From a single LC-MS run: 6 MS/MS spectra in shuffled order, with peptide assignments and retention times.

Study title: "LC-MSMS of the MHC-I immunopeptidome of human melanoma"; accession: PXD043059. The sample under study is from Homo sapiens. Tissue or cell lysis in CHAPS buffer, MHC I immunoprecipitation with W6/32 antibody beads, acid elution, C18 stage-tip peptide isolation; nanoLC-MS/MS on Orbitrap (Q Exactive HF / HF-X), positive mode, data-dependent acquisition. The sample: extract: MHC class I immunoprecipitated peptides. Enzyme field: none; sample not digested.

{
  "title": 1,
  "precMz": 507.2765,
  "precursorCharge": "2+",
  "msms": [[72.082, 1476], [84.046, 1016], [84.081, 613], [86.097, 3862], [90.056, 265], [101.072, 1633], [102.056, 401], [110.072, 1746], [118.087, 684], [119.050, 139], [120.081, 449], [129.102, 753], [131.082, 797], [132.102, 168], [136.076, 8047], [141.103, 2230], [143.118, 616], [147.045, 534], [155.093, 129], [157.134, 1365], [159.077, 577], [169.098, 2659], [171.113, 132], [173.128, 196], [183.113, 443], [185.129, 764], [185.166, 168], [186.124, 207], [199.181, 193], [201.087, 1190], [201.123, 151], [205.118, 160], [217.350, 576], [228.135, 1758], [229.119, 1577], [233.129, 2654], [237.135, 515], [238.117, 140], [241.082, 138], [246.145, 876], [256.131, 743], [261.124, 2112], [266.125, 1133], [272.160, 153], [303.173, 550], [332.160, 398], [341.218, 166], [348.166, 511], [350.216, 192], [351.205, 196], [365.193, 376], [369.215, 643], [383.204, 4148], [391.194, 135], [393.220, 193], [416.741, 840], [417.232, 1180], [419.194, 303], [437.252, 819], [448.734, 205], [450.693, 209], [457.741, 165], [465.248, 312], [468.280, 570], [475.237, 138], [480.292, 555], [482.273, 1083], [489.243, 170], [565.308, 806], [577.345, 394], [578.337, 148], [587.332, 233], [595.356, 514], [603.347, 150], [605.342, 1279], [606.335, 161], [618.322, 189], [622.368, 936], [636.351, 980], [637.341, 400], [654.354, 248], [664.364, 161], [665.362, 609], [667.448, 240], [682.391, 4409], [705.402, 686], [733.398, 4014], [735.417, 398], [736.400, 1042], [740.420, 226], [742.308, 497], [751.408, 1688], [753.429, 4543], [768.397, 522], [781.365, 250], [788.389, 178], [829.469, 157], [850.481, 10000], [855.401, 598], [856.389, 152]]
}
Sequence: YPASIVHQV
Match confidence: 0.99
Annotated peaks: imm. V at 72.082, imm. Q-NH3 at 84.046, imm. L/I at 86.097, imm. Q at 101.072, imm. H at 110.072, y1 at 118.087, int AS-CO at 131.082, imm. Y at 136.076, int PA-CO at 141.103, int AS at 159.077, int PA at 169.098, int SI-CO at 173.128, int SI-H2O at 183.113, int SI at 201.123, y2-H2O at 228.135, y2-NH3 at 229.119, a2 at 233.129, int VH at 237.135, int PAS-H2O at 238.117, y2 at 246.145, int PAS at 256.131, b2 at 261.124, int HQ at 266.125, int ASI at 272.160, b3 at 332.160, y3-H2O at 365.193, int PASI at 369.215, y3 at 383.204, y8-H2O²⁺ at 416.741, y8-NH3²⁺ at 417.232, b4 at 419.194, int SIVH at 437.252, b8²⁺ at 448.734, y4-NH3 at 465.248, int PASIV at 468.280, y4 at 482.273, y5-NH3 at 578.337, y5 at 595.356, int PASIVH at 605.342, y6-NH3 at 665.362, y6 at 682.391, y7-H2O at 735.417, y7-NH3 at 736.400, y7 at 753.429, y8 at 850.481
Retention time: 52.4 min

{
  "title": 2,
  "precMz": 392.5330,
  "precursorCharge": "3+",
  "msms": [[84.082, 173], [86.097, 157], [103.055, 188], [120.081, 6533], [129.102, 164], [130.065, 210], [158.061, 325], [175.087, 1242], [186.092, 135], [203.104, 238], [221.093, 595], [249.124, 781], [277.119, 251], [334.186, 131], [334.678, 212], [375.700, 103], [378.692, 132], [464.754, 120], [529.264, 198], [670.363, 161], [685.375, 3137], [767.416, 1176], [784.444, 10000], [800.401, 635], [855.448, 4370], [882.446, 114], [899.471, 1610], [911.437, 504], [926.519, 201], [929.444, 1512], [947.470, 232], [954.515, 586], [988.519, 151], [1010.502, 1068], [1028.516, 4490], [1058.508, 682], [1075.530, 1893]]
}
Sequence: FEDPQRREV
Match confidence: 0.99
Annotated peaks: imm. F at 120.081, a2 at 249.124, b2 at 277.119, y5-NH3 at 670.363, y6-NH3 at 767.416, y6 at 784.444, y7-NH3 at 882.446, y7 at 899.471, y8-H2O at 1010.502, y8 at 1028.516, b8 at 1058.508
Retention time: 30.5 min

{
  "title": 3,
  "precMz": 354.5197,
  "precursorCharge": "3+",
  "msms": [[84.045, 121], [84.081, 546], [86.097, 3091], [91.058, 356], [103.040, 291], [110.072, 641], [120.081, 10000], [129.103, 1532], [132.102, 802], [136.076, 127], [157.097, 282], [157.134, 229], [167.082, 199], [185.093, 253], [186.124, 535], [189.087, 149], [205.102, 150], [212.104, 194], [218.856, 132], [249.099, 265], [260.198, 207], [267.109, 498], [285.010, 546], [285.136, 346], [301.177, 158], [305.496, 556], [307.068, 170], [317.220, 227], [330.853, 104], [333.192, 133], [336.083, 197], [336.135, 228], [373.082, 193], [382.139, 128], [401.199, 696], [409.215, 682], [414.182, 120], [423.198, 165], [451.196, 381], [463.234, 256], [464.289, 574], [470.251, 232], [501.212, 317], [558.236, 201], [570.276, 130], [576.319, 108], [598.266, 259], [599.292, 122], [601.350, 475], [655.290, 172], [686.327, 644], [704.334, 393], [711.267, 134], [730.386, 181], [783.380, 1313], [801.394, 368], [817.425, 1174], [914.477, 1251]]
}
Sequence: FPSEHFGKL
Match confidence: 0.99
Annotated peaks: imm. E-H2O at 84.045, imm. K-NH3 at 84.081, imm. L/I at 86.097, imm. H at 110.072, imm. F at 120.081, y1 at 132.102, int PS-CO at 157.097, int PS-H2O at 167.082, int PS at 185.093, int GK at 186.124, int EH-H2O at 249.099, y2 at 260.198, int EH at 267.109, int HF at 285.136, y5²⁺ at 301.177, y8³⁺ at 305.496, y3 at 317.220, int FGK at 333.192, y7²⁺ at 409.215, int EHF at 414.182, int PSEH at 451.196, y4 at 464.289, int HFGK at 470.251, int SEHF at 501.212, b5 at 598.266, y5 at 601.350, int PSEHFG at 655.290, y6 at 730.386, y7 at 817.425, y8 at 914.477
Retention time: 54.7 min

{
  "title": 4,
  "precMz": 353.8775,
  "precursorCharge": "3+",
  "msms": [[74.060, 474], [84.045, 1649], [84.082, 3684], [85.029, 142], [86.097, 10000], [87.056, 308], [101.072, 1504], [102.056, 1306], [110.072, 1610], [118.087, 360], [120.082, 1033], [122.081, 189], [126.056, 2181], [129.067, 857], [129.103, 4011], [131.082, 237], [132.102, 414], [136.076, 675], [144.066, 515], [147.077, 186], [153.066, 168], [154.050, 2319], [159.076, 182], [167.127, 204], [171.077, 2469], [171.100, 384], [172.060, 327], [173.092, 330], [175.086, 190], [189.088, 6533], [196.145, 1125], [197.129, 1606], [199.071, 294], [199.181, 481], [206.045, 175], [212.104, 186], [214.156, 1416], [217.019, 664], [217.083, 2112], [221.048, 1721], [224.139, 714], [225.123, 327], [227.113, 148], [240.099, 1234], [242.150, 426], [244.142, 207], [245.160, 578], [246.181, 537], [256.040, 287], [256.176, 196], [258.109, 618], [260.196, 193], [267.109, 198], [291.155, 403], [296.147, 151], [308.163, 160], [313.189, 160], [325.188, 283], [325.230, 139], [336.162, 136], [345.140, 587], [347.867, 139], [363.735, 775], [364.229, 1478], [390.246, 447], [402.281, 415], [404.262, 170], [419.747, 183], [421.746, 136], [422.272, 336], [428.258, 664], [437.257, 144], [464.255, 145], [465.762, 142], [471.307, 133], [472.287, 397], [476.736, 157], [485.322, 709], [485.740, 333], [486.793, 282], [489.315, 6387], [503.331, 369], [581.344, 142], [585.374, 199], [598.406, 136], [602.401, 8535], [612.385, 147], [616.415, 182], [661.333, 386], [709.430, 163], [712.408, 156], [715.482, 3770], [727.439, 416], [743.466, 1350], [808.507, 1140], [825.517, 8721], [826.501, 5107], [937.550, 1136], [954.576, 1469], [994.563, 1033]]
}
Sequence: SEQLLSRKV
Match confidence: 0.99
Annotated peaks: imm. E-H2O at 84.045, imm. K-NH3 at 84.082, imm. L/I at 86.097, imm. Q at 101.072, imm. E at 102.056, y1 at 118.087, a2 at 189.088, b2-H2O at 199.071, int QL-CO at 214.156, b2 at 217.083, int EQ-H2O at 240.099, int QL at 242.150, int SR at 244.142, y4²⁺ at 245.160, y2 at 246.181, int EQ at 258.109, b3 at 345.140, y3 at 402.281, y7²⁺ at 422.272, y4-H2O at 471.307, y4-NH3 at 472.287, int LSRK at 485.322, y8²⁺ at 486.793, y4 at 489.315, y5-NH3 at 585.374, y5 at 602.401, y6 at 715.482, y7-H2O at 825.517, y7-NH3 at 826.501, y8-H2O at 954.576
Retention time: 38.0 min

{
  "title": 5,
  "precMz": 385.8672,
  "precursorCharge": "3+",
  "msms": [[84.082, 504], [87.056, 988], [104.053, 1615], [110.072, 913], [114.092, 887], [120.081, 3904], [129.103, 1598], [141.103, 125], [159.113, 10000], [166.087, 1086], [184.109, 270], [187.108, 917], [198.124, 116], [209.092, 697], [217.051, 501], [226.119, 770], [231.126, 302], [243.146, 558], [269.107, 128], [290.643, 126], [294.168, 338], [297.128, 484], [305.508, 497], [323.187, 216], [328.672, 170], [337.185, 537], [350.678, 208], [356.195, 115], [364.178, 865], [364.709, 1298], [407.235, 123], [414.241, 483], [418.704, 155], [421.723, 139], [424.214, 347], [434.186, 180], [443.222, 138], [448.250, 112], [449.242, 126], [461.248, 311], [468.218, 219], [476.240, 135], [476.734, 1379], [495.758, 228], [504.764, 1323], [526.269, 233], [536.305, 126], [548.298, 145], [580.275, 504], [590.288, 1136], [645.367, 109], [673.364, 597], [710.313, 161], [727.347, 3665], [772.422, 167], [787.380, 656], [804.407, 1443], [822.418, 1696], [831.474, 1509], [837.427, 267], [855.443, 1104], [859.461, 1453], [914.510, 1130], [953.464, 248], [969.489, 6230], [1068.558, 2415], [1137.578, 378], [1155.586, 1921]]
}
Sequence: SVNKHRHMF
Match confidence: 0.99
Annotated peaks: imm. K-NH3 at 84.082, imm. N at 87.056, imm. M at 104.053, imm. H at 110.072, imm. F at 120.081, a2 at 159.113, y1 at 166.087, b2 at 187.108, int NK at 243.146, int HM at 269.107, int HR at 294.168, y2 at 297.128, y5²⁺ at 364.178, b7-NH3²⁺ at 421.723, y3 at 434.186, y7-NH3²⁺ at 476.734, b8²⁺ at 495.758, y8-NH3²⁺ at 526.269, int NKHR at 536.305, b5-H2O at 548.298, y4 at 590.288, y5 at 727.347, a7 at 831.474, y6 at 855.443, b7 at 859.461, y7 at 969.489, y8 at 1068.558, p at 1155.586
Retention time: 16.1 min

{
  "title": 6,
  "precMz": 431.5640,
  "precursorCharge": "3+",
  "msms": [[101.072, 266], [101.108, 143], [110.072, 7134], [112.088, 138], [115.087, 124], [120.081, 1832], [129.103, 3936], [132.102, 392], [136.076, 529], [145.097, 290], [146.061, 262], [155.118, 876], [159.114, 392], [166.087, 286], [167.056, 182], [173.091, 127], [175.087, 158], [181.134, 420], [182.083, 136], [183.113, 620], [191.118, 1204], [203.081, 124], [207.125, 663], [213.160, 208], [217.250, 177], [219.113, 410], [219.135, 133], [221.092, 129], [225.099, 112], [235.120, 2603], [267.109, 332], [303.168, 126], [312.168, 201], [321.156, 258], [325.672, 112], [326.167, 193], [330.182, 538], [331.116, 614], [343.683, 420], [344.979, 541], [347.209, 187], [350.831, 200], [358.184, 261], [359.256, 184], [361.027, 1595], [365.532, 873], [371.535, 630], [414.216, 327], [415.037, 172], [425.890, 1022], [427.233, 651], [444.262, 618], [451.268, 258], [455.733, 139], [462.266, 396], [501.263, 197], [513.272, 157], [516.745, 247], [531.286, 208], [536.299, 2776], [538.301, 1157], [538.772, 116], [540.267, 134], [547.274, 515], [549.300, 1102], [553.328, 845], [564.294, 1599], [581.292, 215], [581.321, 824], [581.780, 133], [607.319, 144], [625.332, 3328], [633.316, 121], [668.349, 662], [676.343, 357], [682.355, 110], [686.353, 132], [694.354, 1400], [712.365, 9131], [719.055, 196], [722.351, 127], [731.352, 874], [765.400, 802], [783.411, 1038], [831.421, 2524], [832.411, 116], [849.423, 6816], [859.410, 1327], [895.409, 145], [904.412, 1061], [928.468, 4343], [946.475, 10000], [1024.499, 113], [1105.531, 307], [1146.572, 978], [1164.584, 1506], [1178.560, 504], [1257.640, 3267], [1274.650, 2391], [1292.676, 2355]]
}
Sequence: KAFPHSSSLRY
Match confidence: 0.99
Annotated peaks: a1 at 101.108, imm. H at 110.072, imm. R-NH3 at 112.088, imm. F at 120.081, imm. Y at 136.076, y1 at 182.083, b2-NH3 at 183.113, int AF-CO at 191.118, int PH-CO at 207.125, int AF at 219.113, int HS at 225.099, int PH at 235.120, y2-NH3 at 321.156, b6-H2O²⁺ at 325.672, b6-NH3²⁺ at 326.167, b3-NH3 at 330.182, b3 at 347.209, p-NH3³⁺ at 425.890, b4-NH3 at 427.233, b4 at 444.262, y3 at 451.268, y4 at 538.301, y9²⁺ at 547.274, a5 at 553.328, b5-NH3 at 564.294, b5 at 581.321, y5-H2O at 607.319, y5 at 625.332, b6 at 668.349, y6-H2O at 694.354, y6 at 712.365, y7 at 849.423, y8-H2O at 928.468, y8 at 946.475, y10-H2O at 1146.572, y10 at 1164.584, p at 1292.676
Retention time: 35.5 min